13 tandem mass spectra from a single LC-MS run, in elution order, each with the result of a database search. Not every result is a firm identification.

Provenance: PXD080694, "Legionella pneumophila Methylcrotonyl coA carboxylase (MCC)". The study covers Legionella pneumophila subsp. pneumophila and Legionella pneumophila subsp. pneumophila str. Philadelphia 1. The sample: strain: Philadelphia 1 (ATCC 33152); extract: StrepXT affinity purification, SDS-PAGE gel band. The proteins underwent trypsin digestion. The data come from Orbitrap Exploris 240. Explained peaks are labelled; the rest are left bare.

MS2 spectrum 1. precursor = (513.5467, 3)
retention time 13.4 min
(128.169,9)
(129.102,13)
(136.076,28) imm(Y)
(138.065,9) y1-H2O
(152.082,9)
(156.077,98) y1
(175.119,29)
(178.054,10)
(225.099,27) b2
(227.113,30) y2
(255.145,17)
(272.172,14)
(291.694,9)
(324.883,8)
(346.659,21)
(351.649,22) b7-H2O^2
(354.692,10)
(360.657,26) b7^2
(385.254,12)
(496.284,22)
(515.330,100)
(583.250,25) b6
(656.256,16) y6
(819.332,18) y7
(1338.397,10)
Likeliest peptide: HSGVSDHYAENDAH
Reliability: probable, 90%

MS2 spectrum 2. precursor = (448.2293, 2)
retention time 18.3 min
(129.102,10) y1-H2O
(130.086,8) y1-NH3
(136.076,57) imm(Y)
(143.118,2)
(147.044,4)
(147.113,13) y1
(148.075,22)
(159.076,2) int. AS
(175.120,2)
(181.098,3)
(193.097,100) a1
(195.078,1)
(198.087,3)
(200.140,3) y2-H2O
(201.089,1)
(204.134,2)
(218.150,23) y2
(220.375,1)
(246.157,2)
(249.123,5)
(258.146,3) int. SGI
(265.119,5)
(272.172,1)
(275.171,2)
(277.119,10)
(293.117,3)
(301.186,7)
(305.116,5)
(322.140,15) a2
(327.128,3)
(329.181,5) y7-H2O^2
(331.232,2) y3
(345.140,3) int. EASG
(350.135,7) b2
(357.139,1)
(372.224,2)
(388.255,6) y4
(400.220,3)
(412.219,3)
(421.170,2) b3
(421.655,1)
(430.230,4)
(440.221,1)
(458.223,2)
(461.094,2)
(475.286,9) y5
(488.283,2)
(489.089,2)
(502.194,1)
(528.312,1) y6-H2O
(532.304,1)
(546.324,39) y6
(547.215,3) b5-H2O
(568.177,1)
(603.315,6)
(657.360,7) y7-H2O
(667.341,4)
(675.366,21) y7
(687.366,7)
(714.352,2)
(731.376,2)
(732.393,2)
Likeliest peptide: [Carbamidomethyl]-YEASGIAK
Reliability: favoured, 75%

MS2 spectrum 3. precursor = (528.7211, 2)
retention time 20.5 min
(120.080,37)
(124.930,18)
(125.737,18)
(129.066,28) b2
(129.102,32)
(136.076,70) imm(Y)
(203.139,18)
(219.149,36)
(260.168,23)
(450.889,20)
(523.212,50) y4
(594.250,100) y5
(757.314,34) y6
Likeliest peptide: GAGNYAMC[Carbamidomethyl]GR
Reliability: probable, 90%

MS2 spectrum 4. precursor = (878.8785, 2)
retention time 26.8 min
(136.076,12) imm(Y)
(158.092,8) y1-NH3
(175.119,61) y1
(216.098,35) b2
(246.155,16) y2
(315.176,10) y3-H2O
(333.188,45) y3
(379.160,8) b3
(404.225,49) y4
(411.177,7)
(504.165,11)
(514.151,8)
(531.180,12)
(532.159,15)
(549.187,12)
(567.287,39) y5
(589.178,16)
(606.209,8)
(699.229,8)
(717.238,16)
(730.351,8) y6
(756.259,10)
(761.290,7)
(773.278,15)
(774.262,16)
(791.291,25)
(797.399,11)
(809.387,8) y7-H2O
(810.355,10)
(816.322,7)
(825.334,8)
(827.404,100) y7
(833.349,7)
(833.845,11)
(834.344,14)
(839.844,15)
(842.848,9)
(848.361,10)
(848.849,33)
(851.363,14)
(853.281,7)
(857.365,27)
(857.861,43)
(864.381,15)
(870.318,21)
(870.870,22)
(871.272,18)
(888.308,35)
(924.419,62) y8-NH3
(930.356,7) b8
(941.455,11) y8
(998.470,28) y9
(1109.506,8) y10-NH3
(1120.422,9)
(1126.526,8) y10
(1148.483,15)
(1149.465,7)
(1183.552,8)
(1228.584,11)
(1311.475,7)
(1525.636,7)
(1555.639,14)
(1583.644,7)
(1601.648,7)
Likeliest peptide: SQYETQGNPYYASAR with a sodium ion in place of a proton (+21.982 Da); the site is not settled
Reliability: probable, 90%

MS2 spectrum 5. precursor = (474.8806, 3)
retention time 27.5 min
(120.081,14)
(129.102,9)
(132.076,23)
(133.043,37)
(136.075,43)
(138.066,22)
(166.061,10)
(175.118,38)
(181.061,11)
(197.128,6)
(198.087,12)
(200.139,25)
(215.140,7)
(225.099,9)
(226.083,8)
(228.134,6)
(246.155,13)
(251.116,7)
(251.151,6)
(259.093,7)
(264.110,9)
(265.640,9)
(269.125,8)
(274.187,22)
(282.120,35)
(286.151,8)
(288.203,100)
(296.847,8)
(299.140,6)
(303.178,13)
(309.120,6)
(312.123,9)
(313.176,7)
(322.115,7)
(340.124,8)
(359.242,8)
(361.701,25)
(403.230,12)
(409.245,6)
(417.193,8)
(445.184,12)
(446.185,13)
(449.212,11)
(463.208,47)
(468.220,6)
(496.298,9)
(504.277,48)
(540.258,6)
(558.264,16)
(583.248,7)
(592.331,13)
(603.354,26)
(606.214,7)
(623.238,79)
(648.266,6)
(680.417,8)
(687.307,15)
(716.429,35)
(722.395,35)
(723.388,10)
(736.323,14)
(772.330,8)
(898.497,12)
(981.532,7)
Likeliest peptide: none found

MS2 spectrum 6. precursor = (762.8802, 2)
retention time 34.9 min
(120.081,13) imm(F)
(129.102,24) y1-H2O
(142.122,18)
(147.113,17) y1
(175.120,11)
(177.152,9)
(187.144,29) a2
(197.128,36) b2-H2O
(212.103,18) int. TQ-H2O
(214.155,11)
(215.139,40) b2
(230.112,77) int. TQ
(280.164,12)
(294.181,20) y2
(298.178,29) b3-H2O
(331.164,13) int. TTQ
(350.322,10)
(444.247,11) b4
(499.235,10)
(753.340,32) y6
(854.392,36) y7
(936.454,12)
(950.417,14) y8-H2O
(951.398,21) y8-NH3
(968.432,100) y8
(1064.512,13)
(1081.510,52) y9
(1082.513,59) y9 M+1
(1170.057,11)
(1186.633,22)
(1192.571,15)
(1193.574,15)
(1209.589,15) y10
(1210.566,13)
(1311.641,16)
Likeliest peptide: LTTQINTS[Formyl]SQEFK
Reliability: uncertain, 45%
Not ruled out: LTTQINTSS[Formyl]QEFK (uncertain, 45%)

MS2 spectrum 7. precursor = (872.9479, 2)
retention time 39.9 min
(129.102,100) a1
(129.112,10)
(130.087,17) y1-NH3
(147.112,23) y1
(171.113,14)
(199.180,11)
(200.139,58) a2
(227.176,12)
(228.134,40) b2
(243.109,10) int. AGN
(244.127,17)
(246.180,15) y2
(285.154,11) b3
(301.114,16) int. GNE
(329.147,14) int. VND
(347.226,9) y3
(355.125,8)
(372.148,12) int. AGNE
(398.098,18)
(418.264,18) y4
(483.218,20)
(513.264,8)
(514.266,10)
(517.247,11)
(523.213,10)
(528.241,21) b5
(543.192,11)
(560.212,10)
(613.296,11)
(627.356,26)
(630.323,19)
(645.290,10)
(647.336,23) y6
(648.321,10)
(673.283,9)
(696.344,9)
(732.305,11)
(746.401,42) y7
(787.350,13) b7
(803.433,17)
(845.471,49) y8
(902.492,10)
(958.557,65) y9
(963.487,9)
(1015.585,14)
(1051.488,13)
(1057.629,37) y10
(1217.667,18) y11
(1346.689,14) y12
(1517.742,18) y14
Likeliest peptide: [Carbamidomethyl]-VAGNEC[Carbamidomethyl]VIVVNDATVK
Reliability: uncertain, 60%

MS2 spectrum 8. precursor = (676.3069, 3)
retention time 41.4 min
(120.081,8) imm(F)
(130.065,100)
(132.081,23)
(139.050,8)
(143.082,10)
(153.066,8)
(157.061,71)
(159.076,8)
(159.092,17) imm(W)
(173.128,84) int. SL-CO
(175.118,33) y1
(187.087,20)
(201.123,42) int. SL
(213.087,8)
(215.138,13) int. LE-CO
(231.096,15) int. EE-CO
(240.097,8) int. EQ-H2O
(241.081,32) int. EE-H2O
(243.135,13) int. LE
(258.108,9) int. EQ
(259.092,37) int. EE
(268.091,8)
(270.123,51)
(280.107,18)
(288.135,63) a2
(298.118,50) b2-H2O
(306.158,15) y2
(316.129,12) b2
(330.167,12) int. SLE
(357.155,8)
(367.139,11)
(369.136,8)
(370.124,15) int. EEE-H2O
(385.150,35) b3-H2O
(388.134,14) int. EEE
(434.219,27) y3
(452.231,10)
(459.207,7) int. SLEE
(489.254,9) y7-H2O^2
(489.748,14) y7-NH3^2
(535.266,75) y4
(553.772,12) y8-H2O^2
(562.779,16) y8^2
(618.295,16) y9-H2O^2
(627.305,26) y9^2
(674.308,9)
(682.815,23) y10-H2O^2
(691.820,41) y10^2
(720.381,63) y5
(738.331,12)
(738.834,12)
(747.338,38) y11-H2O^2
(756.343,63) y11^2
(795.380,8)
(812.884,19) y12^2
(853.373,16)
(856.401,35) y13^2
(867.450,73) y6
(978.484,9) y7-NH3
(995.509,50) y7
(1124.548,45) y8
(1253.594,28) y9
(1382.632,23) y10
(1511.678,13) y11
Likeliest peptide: EWSLEEEEQFK[Carbamidomethyl]TQMR
Reliability: probable, 90%

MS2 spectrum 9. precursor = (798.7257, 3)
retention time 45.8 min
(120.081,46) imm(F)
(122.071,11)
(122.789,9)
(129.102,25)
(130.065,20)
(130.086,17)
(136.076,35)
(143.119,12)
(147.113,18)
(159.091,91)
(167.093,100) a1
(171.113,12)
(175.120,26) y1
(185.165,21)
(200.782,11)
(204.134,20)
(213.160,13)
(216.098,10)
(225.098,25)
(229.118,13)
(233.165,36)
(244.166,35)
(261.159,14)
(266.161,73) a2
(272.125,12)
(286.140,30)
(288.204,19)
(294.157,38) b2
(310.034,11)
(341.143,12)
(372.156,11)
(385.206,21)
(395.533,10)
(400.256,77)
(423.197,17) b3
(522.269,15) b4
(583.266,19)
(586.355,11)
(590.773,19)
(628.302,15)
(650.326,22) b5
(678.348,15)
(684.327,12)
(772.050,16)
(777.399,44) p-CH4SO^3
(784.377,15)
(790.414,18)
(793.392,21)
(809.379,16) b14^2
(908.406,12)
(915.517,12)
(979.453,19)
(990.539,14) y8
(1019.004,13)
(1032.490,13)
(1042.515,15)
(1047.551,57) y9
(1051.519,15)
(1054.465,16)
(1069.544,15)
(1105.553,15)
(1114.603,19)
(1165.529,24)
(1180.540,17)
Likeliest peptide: H[Carbamidomethyl]VEVQIM[Oxidation]ADNHGNVVNLFER
Reliability: outside chance, 25%
Not ruled out: [Carbamidomethyl]-HVEVQIM[Oxidation]ADNHGNVVNLFER (outside chance, 10%)

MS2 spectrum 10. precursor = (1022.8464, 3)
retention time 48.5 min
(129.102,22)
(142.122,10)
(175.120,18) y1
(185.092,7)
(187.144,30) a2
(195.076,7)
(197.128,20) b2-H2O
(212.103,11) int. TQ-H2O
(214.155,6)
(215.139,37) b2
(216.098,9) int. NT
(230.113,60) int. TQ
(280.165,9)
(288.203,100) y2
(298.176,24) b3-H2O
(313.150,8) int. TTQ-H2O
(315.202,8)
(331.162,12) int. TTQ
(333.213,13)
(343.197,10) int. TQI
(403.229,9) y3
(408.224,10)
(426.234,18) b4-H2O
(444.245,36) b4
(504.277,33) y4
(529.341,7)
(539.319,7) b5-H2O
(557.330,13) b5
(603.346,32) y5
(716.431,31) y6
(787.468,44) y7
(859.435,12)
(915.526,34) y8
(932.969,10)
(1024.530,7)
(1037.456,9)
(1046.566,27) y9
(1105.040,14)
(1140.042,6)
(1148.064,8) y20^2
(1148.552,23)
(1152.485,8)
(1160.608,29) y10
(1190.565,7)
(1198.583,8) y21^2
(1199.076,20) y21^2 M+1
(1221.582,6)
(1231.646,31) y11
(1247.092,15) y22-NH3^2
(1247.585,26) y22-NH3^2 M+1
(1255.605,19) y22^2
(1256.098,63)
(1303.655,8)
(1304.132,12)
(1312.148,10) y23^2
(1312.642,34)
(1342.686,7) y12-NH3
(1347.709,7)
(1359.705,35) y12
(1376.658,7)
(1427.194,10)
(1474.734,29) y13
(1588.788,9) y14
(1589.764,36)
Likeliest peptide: LTTQINTSSQEFKNN[Deamidated]QANMQALVTDLR
Reliability: probable, 95%

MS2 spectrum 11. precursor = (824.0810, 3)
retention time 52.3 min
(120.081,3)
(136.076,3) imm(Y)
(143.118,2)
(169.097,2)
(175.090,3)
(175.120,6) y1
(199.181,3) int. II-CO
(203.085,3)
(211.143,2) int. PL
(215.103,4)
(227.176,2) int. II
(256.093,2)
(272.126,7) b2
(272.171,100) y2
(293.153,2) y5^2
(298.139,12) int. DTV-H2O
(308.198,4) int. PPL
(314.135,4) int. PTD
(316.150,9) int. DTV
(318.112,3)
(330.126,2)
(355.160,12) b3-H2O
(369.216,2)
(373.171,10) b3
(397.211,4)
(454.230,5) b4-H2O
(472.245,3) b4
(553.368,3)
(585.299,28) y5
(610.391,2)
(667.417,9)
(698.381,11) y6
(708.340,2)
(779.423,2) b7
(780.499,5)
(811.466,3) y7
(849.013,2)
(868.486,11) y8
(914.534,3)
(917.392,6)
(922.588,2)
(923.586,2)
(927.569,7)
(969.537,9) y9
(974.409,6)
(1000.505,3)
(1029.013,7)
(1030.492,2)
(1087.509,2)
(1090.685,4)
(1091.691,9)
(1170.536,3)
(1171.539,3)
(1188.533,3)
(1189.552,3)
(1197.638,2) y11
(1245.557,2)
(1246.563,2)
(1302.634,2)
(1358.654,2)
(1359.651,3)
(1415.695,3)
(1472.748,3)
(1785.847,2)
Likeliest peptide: [Carbamidomethyl]-VDTVPPLYDSEDLTGIIPTDPR
Reliability: uncertain, 50%
Not ruled out: VD[Carbamidomethyl]TVPPLYDSEDLTGIIPTDPR (outside chance, 15%)

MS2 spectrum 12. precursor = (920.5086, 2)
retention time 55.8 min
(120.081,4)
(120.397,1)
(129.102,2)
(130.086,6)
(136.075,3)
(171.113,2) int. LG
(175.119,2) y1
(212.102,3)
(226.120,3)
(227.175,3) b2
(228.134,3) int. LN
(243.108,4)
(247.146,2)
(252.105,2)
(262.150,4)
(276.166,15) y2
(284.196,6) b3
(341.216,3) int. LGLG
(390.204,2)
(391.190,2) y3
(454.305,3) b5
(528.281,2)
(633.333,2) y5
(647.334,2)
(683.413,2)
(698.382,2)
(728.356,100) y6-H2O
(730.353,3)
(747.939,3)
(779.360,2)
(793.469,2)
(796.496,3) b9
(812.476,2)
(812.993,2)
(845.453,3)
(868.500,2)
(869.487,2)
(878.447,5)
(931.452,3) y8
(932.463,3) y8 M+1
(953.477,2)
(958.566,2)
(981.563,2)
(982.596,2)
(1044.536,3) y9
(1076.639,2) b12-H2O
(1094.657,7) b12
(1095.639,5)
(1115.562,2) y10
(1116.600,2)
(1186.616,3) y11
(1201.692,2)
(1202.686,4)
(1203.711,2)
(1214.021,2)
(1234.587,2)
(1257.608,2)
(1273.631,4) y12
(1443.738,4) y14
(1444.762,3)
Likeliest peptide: ILGLGLSAALNAP[Oxidation]IEDTR
Reliability: probable, 85%

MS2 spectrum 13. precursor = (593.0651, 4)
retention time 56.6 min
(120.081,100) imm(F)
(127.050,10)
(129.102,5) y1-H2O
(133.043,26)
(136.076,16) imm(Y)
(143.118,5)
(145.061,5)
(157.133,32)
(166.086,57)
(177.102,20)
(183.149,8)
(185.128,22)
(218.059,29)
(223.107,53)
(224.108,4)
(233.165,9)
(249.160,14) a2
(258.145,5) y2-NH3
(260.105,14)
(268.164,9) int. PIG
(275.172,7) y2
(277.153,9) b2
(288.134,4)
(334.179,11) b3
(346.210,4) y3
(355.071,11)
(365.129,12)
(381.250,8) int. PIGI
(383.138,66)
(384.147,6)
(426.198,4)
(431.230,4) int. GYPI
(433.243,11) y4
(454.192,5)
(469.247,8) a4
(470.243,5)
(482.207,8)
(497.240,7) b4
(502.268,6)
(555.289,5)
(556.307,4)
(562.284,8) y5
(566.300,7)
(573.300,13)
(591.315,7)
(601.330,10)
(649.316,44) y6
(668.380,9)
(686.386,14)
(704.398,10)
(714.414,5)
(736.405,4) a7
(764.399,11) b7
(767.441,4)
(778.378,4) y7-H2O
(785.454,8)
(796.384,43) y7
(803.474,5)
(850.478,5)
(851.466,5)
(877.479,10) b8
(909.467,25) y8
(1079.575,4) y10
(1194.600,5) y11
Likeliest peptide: LYGYPIGIIANN[Deamidated]GILFSESAQK
Reliability: probable, 85%